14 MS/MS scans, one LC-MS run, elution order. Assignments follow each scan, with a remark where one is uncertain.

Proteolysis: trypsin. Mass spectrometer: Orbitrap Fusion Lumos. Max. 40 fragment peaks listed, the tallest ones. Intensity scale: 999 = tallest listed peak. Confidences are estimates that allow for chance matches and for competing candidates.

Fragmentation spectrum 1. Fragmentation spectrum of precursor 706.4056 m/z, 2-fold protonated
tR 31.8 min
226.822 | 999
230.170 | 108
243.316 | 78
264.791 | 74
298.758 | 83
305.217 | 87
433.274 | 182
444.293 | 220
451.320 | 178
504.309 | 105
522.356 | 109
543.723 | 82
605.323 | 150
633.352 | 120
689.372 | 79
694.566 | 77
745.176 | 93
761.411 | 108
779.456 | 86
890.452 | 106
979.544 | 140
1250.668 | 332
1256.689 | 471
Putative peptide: [TMTpro]-QAQ[Deamidated]QEAK[TMTpro]
Chance of being right: 99%
Close rivals: none found
PTMs: a TMTpro tag on the N-terminus, deamidation on Q3 and a TMTpro tag on K7
Matched peaks:
m/z 433.274: b1
m/z 451.320: y1
m/z 504.309: b2
m/z 522.356: y2
m/z 633.352: b3
m/z 761.411: b4
m/z 779.456: y4
m/z 890.452: b5
m/z 979.544: y6

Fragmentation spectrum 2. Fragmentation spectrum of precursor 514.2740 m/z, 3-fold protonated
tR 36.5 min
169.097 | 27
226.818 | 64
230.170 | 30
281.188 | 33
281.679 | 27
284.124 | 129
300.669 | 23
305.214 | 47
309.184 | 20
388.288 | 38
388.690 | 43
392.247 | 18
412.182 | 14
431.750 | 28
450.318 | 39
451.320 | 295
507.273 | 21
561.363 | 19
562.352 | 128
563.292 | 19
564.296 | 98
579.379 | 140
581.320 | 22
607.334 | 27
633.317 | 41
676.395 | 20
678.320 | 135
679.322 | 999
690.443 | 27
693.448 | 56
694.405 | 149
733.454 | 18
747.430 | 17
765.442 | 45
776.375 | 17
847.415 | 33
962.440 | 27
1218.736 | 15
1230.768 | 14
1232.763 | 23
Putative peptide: [TMTpro]-SS[Formyl]GDPADQK[TMTpro]
Chance of being right: 85%
Close rivals: none found
PTMs: a TMTpro tag on the N-terminus, formylation on S2 and a TMTpro tag on K9
Matched peaks:
m/z 169.097: internal-PA
m/z 281.679: y2-17^2
m/z 284.124: internal-DPA
m/z 305.214: whole tag
m/z 392.247: b1
m/z 412.182: internal-PADQ
m/z 431.750: y5^2
m/z 451.320: y1
m/z 507.273: b2
m/z 562.352: y2-17
m/z 564.296: b3
m/z 579.379: y2
m/z 676.395: y3-18
m/z 679.322: b4
m/z 694.405: y3
m/z 747.430: y4-18
m/z 765.442: y4
m/z 776.375: b5
m/z 847.415: b6
m/z 962.440: b7

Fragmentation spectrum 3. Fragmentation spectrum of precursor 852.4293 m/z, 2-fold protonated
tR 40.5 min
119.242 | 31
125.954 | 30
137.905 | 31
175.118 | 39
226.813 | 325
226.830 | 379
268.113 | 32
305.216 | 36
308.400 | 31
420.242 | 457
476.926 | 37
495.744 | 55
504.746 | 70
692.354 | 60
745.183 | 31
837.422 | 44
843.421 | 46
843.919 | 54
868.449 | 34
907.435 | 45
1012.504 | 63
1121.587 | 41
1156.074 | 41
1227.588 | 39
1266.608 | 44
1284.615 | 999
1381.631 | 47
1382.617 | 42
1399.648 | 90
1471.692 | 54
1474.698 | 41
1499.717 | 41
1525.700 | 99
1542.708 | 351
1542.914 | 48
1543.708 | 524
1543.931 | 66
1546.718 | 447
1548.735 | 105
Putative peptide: [TMTpro]-N[Deamidated]GSQSGATLYASSR
Chance of being right: 99%
Close rivals: none found
PTMs: a TMTpro tag on the N-terminus and deamidation on N1
Matched peaks:
m/z 175.118: y1
m/z 305.216: whole tag
m/z 420.242: b1
m/z 692.354: b4
m/z 843.421: p-18^2
m/z 843.919: p-17^2
m/z 868.449: y8
m/z 907.435: b7
m/z 1012.504: y10
m/z 1121.587: b9
m/z 1227.588: y12
m/z 1266.608: b10-18
m/z 1284.615: b10

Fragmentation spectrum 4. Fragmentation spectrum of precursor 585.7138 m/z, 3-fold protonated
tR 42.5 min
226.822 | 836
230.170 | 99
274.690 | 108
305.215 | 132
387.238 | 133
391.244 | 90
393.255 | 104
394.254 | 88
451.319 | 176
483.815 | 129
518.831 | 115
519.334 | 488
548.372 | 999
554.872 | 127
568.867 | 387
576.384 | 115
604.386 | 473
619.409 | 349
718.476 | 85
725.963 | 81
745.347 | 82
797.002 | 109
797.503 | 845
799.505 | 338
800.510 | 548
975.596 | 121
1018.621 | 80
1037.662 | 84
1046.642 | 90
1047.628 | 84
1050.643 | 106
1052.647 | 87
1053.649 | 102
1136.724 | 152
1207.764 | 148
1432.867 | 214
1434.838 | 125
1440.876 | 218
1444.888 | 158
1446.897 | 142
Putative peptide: [TMTpro]-K[TMTpro]QTAVAPK[TMTpro]
Chance of being right: 99%
Close rivals: none found
PTMs: a TMTpro tag on the N-terminus, a TMTpro tag on K1 and a TMTpro tag on K8 | Peptide ends: one end was not made by the enzyme
Matched peaks:
m/z 274.690: y2^2
m/z 305.215: whole tag
m/z 451.319: y1
m/z 483.815: b3^2
m/z 519.334: b4^2
m/z 548.372: y2
m/z 568.867: b5^2
m/z 604.386: b6^2
m/z 619.409: y3
m/z 718.476: y4
m/z 1018.621: y7
m/z 1037.662: b4
m/z 1136.724: b5
m/z 1207.764: b6

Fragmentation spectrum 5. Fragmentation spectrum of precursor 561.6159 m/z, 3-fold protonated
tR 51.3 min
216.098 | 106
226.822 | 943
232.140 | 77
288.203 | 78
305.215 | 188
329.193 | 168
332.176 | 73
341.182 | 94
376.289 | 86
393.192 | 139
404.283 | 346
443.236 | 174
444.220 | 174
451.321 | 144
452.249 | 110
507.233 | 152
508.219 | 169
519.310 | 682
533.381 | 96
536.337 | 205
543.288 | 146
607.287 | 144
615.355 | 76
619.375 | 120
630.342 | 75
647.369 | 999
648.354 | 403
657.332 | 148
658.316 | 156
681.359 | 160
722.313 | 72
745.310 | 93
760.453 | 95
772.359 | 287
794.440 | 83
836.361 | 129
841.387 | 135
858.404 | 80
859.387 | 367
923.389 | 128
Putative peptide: [TMTpro]-VDQLSNDVN[Deamidated]AM[Oxidation]R
Chance of being right: 98%
Close rivals: none found
PTMs: a TMTpro tag on the N-terminus, deamidation on N9 and oxidation on M11
Matched peaks:
m/z 305.215: whole tag
m/z 329.193: y3-64
m/z 376.289: a1
m/z 393.192: y3
m/z 404.283: b1
m/z 444.220: y4-64
m/z 508.219: y4
m/z 519.310: b2
m/z 543.288: y5-64
m/z 607.287: y5
m/z 619.375: a3
m/z 630.342: b3-17
m/z 647.369: b3
m/z 658.316: y6-64
m/z 722.313: y6
m/z 760.453: b4
m/z 772.359: y7-64
m/z 836.361: y7
m/z 859.387: y8-64
m/z 923.389: y8

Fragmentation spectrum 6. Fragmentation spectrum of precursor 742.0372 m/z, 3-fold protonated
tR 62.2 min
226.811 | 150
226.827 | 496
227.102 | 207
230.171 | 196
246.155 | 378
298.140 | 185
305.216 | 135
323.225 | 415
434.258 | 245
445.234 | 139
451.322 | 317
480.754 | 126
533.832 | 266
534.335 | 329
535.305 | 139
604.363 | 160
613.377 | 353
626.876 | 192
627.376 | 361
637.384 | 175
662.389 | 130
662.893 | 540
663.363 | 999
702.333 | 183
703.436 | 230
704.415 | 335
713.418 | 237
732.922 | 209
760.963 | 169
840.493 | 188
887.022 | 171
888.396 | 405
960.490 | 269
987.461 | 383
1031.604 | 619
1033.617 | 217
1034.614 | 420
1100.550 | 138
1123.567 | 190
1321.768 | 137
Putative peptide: [TMTpro]-ETQPEAYIVGEHFGDAR via the M+1 peak
Chance of being right: 99%
Close rivals: none found
PTMs: a TMTpro tag on the N-terminus
Matched peaks:
m/z 246.155: y2
m/z 298.140: internal-PEA
m/z 305.216: whole tag
m/z 434.258: b1
m/z 535.305: b2
m/z 663.363: b3
m/z 702.333: y6
m/z 888.396: y8
m/z 960.490: b6
m/z 987.461: y9
m/z 1100.550: y10
m/z 1123.567: b7

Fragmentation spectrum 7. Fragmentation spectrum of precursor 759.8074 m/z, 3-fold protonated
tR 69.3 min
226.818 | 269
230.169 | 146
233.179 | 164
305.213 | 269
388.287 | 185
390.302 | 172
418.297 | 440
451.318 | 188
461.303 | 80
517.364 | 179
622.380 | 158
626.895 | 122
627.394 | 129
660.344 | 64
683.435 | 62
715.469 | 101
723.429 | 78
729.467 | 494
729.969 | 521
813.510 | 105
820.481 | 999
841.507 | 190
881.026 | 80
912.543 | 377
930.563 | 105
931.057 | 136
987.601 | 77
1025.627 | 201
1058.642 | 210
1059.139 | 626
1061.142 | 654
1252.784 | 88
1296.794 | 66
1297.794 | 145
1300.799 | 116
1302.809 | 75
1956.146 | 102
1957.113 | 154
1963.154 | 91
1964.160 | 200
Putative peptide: [TMTpro]-IVGD[Dehydrated]GIAIK[TMTpro]PTGNK[TMTpro]
Chance of being right: 85%
Close rivals: none found
PTMs: a TMTpro tag on the N-terminus, dehydration on D4, a TMTpro tag on K9 and a TMTpro tag on K14
Matched peaks:
m/z 305.213: whole tag
m/z 390.302: a1
m/z 418.297: b1
m/z 451.318: y1
m/z 517.364: b2
m/z 622.380: y3
m/z 626.895: y6^2
m/z 627.394: y6^2 13C
m/z 683.435: y7^2
m/z 723.429: y4
m/z 729.467: b9^2
m/z 729.969: b9^2 13C
m/z 813.510: a6
m/z 820.481: y5
m/z 841.507: b6
m/z 881.026: y12^2
m/z 912.543: b7
m/z 930.563: y13^2
m/z 931.057: y13^2 13C
m/z 1025.627: b8
m/z 1252.784: y6

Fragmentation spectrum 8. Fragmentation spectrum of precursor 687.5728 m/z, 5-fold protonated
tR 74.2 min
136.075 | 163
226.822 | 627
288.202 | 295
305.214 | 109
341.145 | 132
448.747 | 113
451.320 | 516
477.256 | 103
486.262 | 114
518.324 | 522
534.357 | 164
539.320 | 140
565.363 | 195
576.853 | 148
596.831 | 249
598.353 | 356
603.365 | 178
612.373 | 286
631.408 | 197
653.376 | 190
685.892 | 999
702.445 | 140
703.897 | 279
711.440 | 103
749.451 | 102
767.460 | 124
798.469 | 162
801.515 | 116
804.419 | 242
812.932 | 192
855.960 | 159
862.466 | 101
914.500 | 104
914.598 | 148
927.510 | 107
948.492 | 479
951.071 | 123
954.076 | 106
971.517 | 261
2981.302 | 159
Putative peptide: [TMTpro]-AAAIAVIHTAM[Oxidation]PAGDVW[Dioxidation]TIDQNK[TMTpro]DLR
Chance of being right: 90%
Close rivals: none found
PTMs: a TMTpro tag on the N-terminus, oxidation on M11, dioxidation on W17 and a TMTpro tag on K23
Matched peaks:
m/z 288.202: y2
m/z 305.214: whole tag
m/z 341.145: internal-PAGD
m/z 518.324: b3
m/z 539.320: y6^2
m/z 576.853: b9^2
m/z 596.831: y7^2
m/z 603.365: b10-18^2
m/z 612.373: b10^2
m/z 631.408: b4
m/z 653.376: y8^2
m/z 685.892: b11^2
m/z 702.445: b5
m/z 703.897: y9^2
m/z 801.515: b6
m/z 804.419: y10-17^2
m/z 812.932: y10^2
m/z 855.960: b15^2
m/z 862.466: y11^2
m/z 914.598: b7
m/z 948.492: y13^2

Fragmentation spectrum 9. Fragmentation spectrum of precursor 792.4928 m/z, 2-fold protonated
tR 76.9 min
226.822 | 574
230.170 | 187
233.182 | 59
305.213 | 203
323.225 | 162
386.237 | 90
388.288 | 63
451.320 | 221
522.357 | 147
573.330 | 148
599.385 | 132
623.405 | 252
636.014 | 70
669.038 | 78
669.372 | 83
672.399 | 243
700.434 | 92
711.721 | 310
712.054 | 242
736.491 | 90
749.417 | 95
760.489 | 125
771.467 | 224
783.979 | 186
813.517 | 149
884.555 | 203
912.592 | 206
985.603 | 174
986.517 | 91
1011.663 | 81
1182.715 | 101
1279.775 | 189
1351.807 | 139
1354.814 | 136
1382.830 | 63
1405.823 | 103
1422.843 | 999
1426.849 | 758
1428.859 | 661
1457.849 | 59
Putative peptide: [TMTpro]-PGNVVLTPTILR
Chance of being right: 99%
Close rivals: none found
PTMs: a TMTpro tag on the N-terminus
Matched peaks:
m/z 305.213: whole tag
m/z 573.330: b3
m/z 599.385: y5
m/z 672.399: b4
m/z 700.434: y6
m/z 771.467: b5
m/z 783.979: p-17^2
m/z 813.517: y7
m/z 884.555: b6
m/z 912.592: y8
m/z 985.603: b7
m/z 1011.663: y9
m/z 1182.715: y11

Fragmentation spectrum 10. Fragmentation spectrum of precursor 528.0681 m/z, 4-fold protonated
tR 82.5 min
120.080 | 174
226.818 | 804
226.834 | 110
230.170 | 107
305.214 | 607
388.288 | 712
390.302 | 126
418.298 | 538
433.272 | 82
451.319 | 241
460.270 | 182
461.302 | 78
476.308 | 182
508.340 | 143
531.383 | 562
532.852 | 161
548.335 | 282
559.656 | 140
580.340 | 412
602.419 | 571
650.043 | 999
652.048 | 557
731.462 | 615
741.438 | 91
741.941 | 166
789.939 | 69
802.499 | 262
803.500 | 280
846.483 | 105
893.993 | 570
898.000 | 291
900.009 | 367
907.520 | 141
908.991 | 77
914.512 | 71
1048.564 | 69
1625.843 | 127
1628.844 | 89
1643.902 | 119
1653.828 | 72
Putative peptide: [TMTpro]-LIAEAMDK[TMTpro]VGK[TMTpro] and a sodium ion in place of a proton (+21.982 Da), position not fixed by the fragments
Chance of being right: 90%
Close rivals: none found
Matched peaks:
m/z 305.214: whole tag
m/z 390.302: a1
m/z 418.298: b1
m/z 451.319: y1
m/z 460.270: y7^3
m/z 508.340: y2
m/z 531.383: b2
m/z 602.419: b3
m/z 731.462: b4
m/z 789.939: y9^2
m/z 802.499: b5
m/z 846.483: y10^2

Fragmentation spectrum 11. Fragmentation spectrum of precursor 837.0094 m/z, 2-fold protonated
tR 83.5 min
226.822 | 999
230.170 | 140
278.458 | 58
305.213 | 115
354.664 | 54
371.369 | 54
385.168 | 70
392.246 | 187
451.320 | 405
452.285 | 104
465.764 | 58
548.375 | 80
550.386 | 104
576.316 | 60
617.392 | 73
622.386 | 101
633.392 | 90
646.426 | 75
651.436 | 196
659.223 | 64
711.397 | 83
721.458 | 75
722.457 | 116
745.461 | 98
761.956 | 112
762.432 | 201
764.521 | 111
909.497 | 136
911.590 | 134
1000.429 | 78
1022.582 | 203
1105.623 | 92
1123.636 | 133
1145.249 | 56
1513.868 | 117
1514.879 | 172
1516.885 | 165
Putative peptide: [TMTpro]-SLQEFLTVK[TMTpro]
Chance of being right: 99%
Close rivals: none found
PTMs: a TMTpro tag on the N-terminus and a TMTpro tag on K9 | Peptide ends: one end was not made by the enzyme
Matched peaks:
m/z 305.213: whole tag
m/z 392.246: b1
m/z 451.320: y1
m/z 550.386: y2
m/z 633.392: b3
m/z 651.436: y3
m/z 762.432: b4
m/z 764.521: y4
m/z 909.497: b5
m/z 911.590: y5
m/z 1022.582: b6
m/z 1105.623: b7-18
m/z 1123.636: b7

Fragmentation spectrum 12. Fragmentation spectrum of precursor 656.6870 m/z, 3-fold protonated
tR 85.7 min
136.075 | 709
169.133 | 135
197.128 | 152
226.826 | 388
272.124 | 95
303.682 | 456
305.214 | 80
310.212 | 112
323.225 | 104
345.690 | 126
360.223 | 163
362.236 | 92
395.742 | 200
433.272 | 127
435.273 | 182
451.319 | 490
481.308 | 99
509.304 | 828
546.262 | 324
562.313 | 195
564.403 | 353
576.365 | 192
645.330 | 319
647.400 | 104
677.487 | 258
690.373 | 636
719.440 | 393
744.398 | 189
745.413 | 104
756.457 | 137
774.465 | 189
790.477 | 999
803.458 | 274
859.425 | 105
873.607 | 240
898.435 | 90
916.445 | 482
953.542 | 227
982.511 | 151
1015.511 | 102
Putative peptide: [TMTpro]-GFPLAYVGDVVGT[Dehydrated]GSSR
Chance of being right: 35%
Close rivals: [TMTpro]-GFPLAYVGDVVGTGS[Dehydrated]SR, 25%; [TMTpro]-GFPLAYVGDVVGTGSS[Dehydrated]R, 25%
Matched peaks under the best match:
m/z 136.075: imm(Y)
m/z 272.124: internal-VGD
m/z 305.214: whole tag
m/z 362.236: b1
m/z 481.308: a2
m/z 509.304: b2
m/z 546.262: y6
m/z 645.330: y7
m/z 719.440: b4
m/z 744.398: y8
m/z 790.477: b5
m/z 859.425: y9
m/z 898.435: y10-18
m/z 916.445: y10
m/z 953.542: b6
m/z 1015.511: y11

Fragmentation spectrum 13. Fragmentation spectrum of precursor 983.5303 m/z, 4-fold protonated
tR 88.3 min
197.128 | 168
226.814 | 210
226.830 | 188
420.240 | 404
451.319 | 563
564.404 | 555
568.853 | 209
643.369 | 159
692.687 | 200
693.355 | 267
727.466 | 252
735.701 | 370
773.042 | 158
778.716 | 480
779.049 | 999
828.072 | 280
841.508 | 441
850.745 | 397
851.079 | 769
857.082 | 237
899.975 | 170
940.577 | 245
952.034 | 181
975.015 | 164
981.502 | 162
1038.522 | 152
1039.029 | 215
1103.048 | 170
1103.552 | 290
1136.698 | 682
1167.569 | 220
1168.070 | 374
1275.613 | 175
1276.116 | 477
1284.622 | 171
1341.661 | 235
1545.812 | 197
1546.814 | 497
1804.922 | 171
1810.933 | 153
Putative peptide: [TMTpro]-VMVTSHLGRPTEGEYNEEFSLLPVVNYLK[TMTpro] via the M+1 peak
Chance of being right: 90%
Close rivals: none found
PTMs: a TMTpro tag on the N-terminus and a TMTpro tag on K29
Matched peaks:
m/z 197.128: internal-PV
m/z 451.319: y1
m/z 564.404: y2
m/z 568.853: y7^2
m/z 643.369: b9^2
m/z 692.687: b16^3
m/z 727.466: y3
m/z 735.701: b17^3
m/z 778.716: b18^3
m/z 779.049: b18^3 13C
m/z 841.508: y4
m/z 899.975: b14^2
m/z 940.577: y5
m/z 981.502: b15^2
m/z 1038.522: b16^2
m/z 1039.029: b16^2 13C
m/z 1103.048: b17^2
m/z 1103.552: b17^2 13C
m/z 1136.698: y7
m/z 1167.569: b18^2
m/z 1168.070: b18^2 13C
m/z 1275.613: b20-18^2
m/z 1276.116: b20-17^2
m/z 1284.622: b20^2
m/z 1545.812: y24-18^2

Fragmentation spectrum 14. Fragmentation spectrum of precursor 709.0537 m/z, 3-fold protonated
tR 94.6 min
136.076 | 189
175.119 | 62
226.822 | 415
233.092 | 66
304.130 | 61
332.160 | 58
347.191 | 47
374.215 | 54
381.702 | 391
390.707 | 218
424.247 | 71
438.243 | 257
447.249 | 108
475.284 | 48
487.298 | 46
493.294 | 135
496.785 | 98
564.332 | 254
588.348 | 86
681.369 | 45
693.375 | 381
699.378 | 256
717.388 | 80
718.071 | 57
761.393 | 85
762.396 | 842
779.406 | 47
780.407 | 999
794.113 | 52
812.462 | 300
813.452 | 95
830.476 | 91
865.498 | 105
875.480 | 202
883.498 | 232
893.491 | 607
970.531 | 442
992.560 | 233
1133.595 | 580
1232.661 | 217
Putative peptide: not identified